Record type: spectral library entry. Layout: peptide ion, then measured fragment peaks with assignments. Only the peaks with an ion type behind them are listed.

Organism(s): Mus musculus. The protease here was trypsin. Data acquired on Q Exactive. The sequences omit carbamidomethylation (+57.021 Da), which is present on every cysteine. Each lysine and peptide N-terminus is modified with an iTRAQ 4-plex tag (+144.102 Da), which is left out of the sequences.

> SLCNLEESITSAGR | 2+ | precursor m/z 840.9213
133.043 : 14 [immonium C(cam)]
145.109 : 71 [whole tag]
158.092 : 26 [y1-NH3]
175.119 : 64 [y1]
204.145 : 39 [a1]
214.130 : 11 [y2-H2O]
215.114 : 16 [y2-NH3]
232.140 : 100 [b1]
275.080 : 19 [internal CN]
286.150 : 11 [y3-NH3]
303.177 : 14 [y3]
317.230 : 19 [a2]
345.225 : 37 [b2]
388.165 : 21 [internal LCN]
390.209 : 22 [y4]
474.229 : 9 [y5-NH3]
477.261 : 30 [a3]
491.257 : 28 [y5]
505.256 : 28 [b3]
591.303 : 11 [a4]
604.343 : 15 [y6]
619.299 : 75 [b4]
691.373 : 59 [y7]
704.386 : 15 [a5]
732.382 : 33 [b5]
802.405 : 10 [y8-H2O]
820.415 : 49 [y8]
861.426 : 20 [b6]
931.448 : 11 [y9-H2O]
949.458 : 60 [y9]
990.466 : 12 [b7]
1059.485 : 15 [b8-H2O]
1062.542 : 35 [y10]
1077.504 : 12 [b8]
1159.549 : 15 [y11-NH3]
1176.584 : 46 [y11]
1336.615 : 44 [y12]
1449.703 : 24 [b12]
Estimated confidence: confident

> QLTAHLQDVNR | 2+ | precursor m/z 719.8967
110.071 : 26 [immonium H]
112.087 : 7 [immonium R-NH3]
145.109 : 73 [whole tag]
158.092 : 11 [y1-NH3]
175.119 : 68 [y1]
209.103 : 10 [internal AH]
245.172 : 23 [a1]
251.150 : 9 [internal HL]
272.135 : 18 [y2-NH3]
273.168 : 94 [b1]
289.162 : 14 [y2]
310.151 : 13 [internal TAH]
348.201 : 11 [b5++]
357.176 : 9 [internal LQD]
358.257 : 9 [a2]
371.204 : 8 [y3-NH3]
386.251 : 25 [b2]
388.230 : 100 [y3]
423.235 : 11 [internal LTAH]
468.771 : 8 [b7++]
469.289 : 37 [b3-H2O]
486.233 : 9 [y4-NH3]
487.300 : 17 [b3]
494.236 : 9 [internal HLQD]
503.258 : 16 [y4]
526.286 : 17 [b8++]
540.327 : 26 [b4-H2O]
558.336 : 30 [b4]
614.292 : 8 [y5-NH3]
631.316 : 26 [y5]
667.401 : 14 [a5]
695.395 : 19 [b5]
711.384 : 19 [p-NH3++]
744.400 : 41 [y6]
808.480 : 8 [b6]
864.427 : 11 [y7-NH3]
881.459 : 60 [y7]
952.495 : 42 [y8]
1036.521 : 8 [y9-NH3]
1051.564 : 8 [b8]
1053.543 : 73 [y9]
1166.627 : 64 [y10]
Estimated confidence: confident

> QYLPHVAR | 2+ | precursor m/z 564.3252
110.071 : 21 [immonium H]
136.076 : 6 [immonium Y]
145.108 : 33 [whole tag]
158.092 : 14 [y1-NH3]
175.119 : 73 [y1]
207.124 : 13 [internal PH-CO]
209.139 : 4 [internal HV-CO]
229.129 : 5 [y2-NH3]
235.119 : 56 [internal PH]
237.135 : 7 [internal HV]
245.173 : 14 [a1]
246.156 : 16 [y2]
273.168 : 44 [b1]
334.187 : 18 [internal PHV]
345.224 : 8 [y3]
392.217 : 16 [b5++]
405.225 : 10 [internal PHVA]
408.236 : 6 [a2]
436.231 : 32 [b2]
465.255 : 7 [y4-NH3]
482.283 : 8 [y4]
521.320 : 12 [a3]
532.288 : 5 [b3-NH3]
549.315 : 38 [b3]
555.813 : 17 [p-NH3++]
562.309 : 25 [y5-NH3]
579.336 : 100 [y5]
646.366 : 5 [b4]
692.421 : 26 [y6]
783.428 : 7 [b5]
855.483 : 67 [y7]
Estimated confidence: confident

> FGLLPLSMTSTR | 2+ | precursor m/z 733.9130
104.053 : 4 [immonium M]
120.081 : 22 [immonium F]
145.109 : 28 [whole tag]
158.092 : 6 [y1-NH3]
175.119 : 27 [y1]
183.150 : 7 [internal LP-CO]
211.144 : 7 [internal LP]
264.183 : 4 [a1]
280.165 : 4 [internal PLS-H2O]
292.177 : 10 [b1]
298.175 : 10 [internal PLS]
349.199 : 17 [b2]
429.214 : 3 [internal PLSM]
434.288 : 58 [a3]
462.283 : 65 [b3]
464.249 : 4 [y4]
547.373 : 7 [a4]
575.367 : 20 [b4]
595.286 : 3 [y5]
682.319 : 9 [y6]
795.401 : 6 [y7]
874.444 : 7 [y8-H2O]
875.430 : 9 [y8-NH3]
892.455 : 100 [y8]
1005.540 : 28 [y9]
1118.625 : 4 [y10]
1175.644 : 28 [y11]
Estimated confidence: confident

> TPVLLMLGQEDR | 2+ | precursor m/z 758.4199
101.071 : 9 [immonium Q]
102.055 : 8 [immonium E]
145.109 : 68 [whole tag]
158.092 : 12 [y1-NH3]
175.119 : 78 [y1]
218.161 : 60 [a1]
246.157 : 41 [b1]
290.147 : 15 [y2]
310.212 : 35 [internal PVL]
414.283 : 14 [a3]
423.297 : 15 [internal PVLL]
442.278 : 26 [b3]
554.336 : 9 [internal PVLLM]
555.363 : 16 [b4]
604.268 : 16 [y5]
668.447 : 9 [b5]
717.351 : 19 [y6]
848.392 : 32 [y7]
961.478 : 36 [y8]
1074.561 : 33 [y9]
1173.633 : 10 [y10]
1270.682 : 100 [y11]
Estimated confidence: confident